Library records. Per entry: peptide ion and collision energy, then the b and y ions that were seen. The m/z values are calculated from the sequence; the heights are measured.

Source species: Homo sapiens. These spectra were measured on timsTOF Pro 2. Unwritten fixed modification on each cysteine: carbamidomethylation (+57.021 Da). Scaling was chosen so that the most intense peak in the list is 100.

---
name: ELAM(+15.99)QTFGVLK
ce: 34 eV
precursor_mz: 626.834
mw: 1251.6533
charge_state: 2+
mass_to_charge: [260.20, 416.29, 461.21, 563.36, 589.27, 664.40, 690.31, 792.46, 837.38, 939.50, 1010.53]
int: [100, 100, 69, 81, 99, 80, 66, 82, 79, 53, 75]
annotation: ["y2", "y4", "b4", "y5", "b5", "y6", "b6", "y7", "b7", "y8", "y9"]

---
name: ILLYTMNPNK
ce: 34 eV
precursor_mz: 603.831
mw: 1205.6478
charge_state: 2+
mass_to_charge: [227.18, 340.26, 603.29, 604.37, 704.34, 867.40, 980.49]
int: [45, 73, 31, 3, 100, 17, 18]
annotation: ["b2", "b3", "y5", "b5", "y6", "y7", "y8"]

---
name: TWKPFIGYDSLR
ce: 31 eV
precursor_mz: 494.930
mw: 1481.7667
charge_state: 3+
mass_to_charge: [257.14, 288.13, 375.24, 416.23, 490.26, 513.28, 534.28, 598.29, 598.33, 653.33, 660.35, 710.35, 823.43, 830.46, 970.50, 1067.55]
int: [84, 76, 40, 39, 75, 62, 59, 56, 100, 53, 49, 83, 39, 31, 48, 41]
annotation: ["b4^2", "b2", "y3", "b3", "y4", "b4", "y9^2", "b10^2", "y10^2", "y5", "b5", "y6", "y7", "b7", "y8", "y9"]

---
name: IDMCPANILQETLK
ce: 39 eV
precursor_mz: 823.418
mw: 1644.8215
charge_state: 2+
mass_to_charge: [360.16, 520.19, 731.43, 915.41, 958.56, 1029.59, 1126.65, 1286.68]
int: [67, 81, 59, 52, 61, 100, 81, 35]
annotation: ["b3", "b4", "y6", "b8", "y8", "y9", "y10", "y11"]

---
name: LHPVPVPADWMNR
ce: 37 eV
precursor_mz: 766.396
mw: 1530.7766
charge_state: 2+
mass_to_charge: [251.15, 348.20, 447.27, 889.40, 926.51, 988.47, 1085.52, 1184.59, 1281.64]
int: [100, 35, 58, 12, 27, 31, 25, 15, 21]
annotation: ["b2", "b3", "b4", "y7", "b9", "y8", "y9", "y10", "y11"]